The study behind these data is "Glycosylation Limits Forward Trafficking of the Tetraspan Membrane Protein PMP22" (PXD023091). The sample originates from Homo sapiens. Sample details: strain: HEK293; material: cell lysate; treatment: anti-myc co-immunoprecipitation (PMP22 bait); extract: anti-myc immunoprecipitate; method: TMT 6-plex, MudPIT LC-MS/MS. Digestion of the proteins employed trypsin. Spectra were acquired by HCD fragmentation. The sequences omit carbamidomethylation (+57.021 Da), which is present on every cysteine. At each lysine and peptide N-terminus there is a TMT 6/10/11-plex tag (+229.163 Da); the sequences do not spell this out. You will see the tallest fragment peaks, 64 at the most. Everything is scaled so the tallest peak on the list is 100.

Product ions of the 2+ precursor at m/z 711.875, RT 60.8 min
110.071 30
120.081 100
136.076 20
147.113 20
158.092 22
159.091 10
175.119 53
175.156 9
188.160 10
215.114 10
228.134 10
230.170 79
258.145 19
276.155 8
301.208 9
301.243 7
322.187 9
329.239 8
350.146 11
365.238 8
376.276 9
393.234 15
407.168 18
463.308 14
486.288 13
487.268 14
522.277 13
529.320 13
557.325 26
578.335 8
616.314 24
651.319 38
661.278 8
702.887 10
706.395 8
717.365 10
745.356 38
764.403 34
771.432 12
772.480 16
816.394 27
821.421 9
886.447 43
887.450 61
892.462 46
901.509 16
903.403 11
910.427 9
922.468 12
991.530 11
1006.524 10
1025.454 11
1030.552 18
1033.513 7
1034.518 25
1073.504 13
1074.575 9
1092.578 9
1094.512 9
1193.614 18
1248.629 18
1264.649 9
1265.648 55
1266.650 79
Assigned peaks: 175.119 [y1+ +R], 322.187 [y2+ +F], 1094.512 [y9+], 329.239 [b1+ +V], 529.320 [b3+ +AE], 1248.629 [b9+], 158.092 [y1-NH3+], 301.243 [a1+], 120.081 [F immonium], 230.170 [whole tag]
Candidates:
* VAELENSEFR [almost certain, 99%]
Molecular formula: C59[13C]4H100N15[15N]O21 | Calculated monoisotopic mass: 1421.7353 Da | Explained intensity: 24% | Bond coverage: 4 of 9 | From protein: Lymphocyte function-associated antigen 3 (CD58, P19256) | Location: 63-72 | Measured neutral mass: 1421.735 Da | Order not shown by the fragments: A2-E3, L4-E8